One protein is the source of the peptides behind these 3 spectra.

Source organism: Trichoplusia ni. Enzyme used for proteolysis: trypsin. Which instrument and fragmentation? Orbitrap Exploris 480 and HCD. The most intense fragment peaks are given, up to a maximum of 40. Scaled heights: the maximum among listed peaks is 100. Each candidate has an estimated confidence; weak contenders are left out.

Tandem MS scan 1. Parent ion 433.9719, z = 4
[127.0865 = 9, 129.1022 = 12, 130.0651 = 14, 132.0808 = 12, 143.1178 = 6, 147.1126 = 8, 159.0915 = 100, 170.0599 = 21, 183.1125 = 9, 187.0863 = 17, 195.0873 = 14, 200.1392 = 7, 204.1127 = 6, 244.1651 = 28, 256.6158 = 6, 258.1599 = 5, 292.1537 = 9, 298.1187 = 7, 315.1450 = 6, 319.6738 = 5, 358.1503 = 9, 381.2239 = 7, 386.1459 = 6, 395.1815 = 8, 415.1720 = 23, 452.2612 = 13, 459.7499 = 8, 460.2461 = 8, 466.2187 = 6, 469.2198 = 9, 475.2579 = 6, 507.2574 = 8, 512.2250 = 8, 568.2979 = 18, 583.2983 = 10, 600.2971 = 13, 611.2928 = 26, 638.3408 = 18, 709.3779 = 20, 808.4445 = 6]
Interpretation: GHYGPVWQVAWAHPK (confidence 0.99)
Peak labels:
[127.0865 = 9 ?, 129.1022 = 12 y1-H2O, 130.0651 = 14 ?, 132.0808 = 12 ?, 143.1178 = 6 ?, 147.1126 = 8 y1, 159.0915 = 100 immonium W, 170.0599 = 21 ?, 183.1125 = 9 ?, 187.0863 = 17 ?, 195.0873 = 14 b2, 200.1392 = 7 ?, 204.1127 = 6 ?, 244.1651 = 28 y2, 256.6158 = 6 b5++, 258.1599 = 5 ?, 292.1537 = 9 ?, 298.1187 = 7 ?, 315.1450 = 6 WQ internal, 319.6738 = 5 y5++, 358.1503 = 9 b3, 381.2239 = 7 y3, 386.1459 = 6 ?, 395.1815 = 8 WAH internal, 415.1720 = 23 b4, 452.2612 = 13 y4, 459.7499 = 8 ?, 460.2461 = 8 y8-NH3++, 466.2187 = 6 AWAH internal, 469.2198 = 9 ?, 475.2579 = 6 ?, 507.2574 = 8 ?, 512.2250 = 8 b5, 568.2979 = 18 ?, 583.2983 = 10 a6, 600.2971 = 13 ?, 611.2928 = 26 b6, 638.3408 = 18 y5, 709.3779 = 20 y6, 808.4445 = 6 y7]

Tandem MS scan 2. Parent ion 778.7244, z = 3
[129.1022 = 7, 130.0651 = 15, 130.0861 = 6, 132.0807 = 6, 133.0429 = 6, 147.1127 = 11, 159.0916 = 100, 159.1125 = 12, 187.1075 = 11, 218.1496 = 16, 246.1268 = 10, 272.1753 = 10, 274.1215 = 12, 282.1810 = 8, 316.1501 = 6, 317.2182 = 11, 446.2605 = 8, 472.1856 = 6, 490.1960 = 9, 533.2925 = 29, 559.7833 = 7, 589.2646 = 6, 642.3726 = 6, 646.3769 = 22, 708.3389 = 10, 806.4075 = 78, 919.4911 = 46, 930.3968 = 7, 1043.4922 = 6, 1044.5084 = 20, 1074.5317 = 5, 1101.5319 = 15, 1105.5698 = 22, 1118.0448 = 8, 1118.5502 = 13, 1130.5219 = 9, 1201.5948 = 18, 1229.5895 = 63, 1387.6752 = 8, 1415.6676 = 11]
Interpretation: VSLWREGTDGQWLC[Carbamidomethyl]ISEVAK (confidence 0.99)
Peak labels:
[129.1022 = 7 y1-H2O, 130.0651 = 15 ?, 130.0861 = 6 y1-NH3, 132.0807 = 6 ?, 133.0429 = 6 immonium C(cam), 147.1127 = 11 y1, 159.0916 = 100 immonium W, 159.1125 = 12 y3++, 187.1075 = 11 b2, 218.1496 = 16 y2, 246.1268 = 10 LC[Carbamidomethyl]-CO internal, 272.1753 = 10 ?, 274.1215 = 12 LC[Carbamidomethyl] internal, 282.1810 = 8 b3-H2O, 316.1501 = 6 SEV internal, 317.2182 = 11 y3, 446.2605 = 8 y4, 472.1856 = 6 ?, 490.1960 = 9 C[Carbamidomethyl]ISE internal, 533.2925 = 29 y5, 559.7833 = 7 ?, 589.2646 = 6 ?, 642.3726 = 6 b5, 646.3769 = 22 y6, 708.3389 = 10 b12++, 806.4075 = 78 y7, 919.4911 = 46 y8, 930.3968 = 7 ?, 1043.4922 = 6 ?, 1044.5084 = 20 b9, 1074.5317 = 5 y18++, 1101.5319 = 15 b10, 1105.5698 = 22 y9, 1118.0448 = 8 y19++, 1118.5502 = 13 y19++ isotope, 1130.5219 = 9 ?, 1201.5948 = 18 a11, 1229.5895 = 63 b11, 1387.6752 = 8 y12-H2O, 1415.6676 = 11 b12]

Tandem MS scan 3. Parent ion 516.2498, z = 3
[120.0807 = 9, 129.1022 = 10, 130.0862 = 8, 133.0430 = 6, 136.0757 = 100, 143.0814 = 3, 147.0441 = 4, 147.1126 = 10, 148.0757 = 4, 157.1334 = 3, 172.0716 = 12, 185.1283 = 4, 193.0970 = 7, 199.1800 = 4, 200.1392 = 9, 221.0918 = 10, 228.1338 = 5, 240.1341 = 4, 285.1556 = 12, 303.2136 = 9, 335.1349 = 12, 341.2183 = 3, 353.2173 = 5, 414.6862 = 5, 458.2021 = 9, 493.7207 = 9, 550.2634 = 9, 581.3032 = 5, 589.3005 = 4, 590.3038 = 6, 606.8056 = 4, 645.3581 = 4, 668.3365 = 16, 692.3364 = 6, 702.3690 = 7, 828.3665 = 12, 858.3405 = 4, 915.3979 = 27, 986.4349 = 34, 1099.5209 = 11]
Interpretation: YGNLLASC[Carbamidomethyl]SYDRK (confidence 0.99)
Peak labels:
[120.0807 = 9 ?, 129.1022 = 10 y1-H2O, 130.0862 = 8 y1-NH3, 133.0430 = 6 immonium C(cam), 136.0757 = 100 immonium Y, 143.0814 = 3 ?, 147.0441 = 4 ?, 147.1126 = 10 y1, 148.0757 = 4 ?, 157.1334 = 3 LA-CO internal, 172.0716 = 12 GN internal, 185.1283 = 4 LA internal, 193.0970 = 7 a2, 199.1800 = 4 ?, 200.1392 = 9 NL-CO internal, 221.0918 = 10 b2, 228.1338 = 5 NL internal, 240.1341 = 4 ?, 285.1556 = 12 GNL internal, 303.2136 = 9 y2, 335.1349 = 12 b3, 341.2183 = 3 NLL internal, 353.2173 = 5 ?, 414.6862 = 5 y6++, 458.2021 = 9 y7++, 493.7207 = 9 y8++, 550.2634 = 9 y9++, 581.3032 = 5 y4, 589.3005 = 4 ?, 590.3038 = 6 ?, 606.8056 = 4 y10++, 645.3581 = 4 ?, 668.3365 = 16 y5, 692.3364 = 6 y12++, 702.3690 = 7 ?, 828.3665 = 12 y6, 858.3405 = 4 ?, 915.3979 = 27 y7, 986.4349 = 34 y8, 1099.5209 = 11 y9]

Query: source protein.
Protein SEC13 homolog (LOC113505023, A0A7E5WRE9).

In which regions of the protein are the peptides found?
GHYGPVWQVAWAHPK (55-69), YGNLLASCSYDRK (70-82), VSLWREGTDGQWLCISEVAK (282-301).

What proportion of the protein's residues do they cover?
They cover 15% of the protein, 48 of its 314 residues.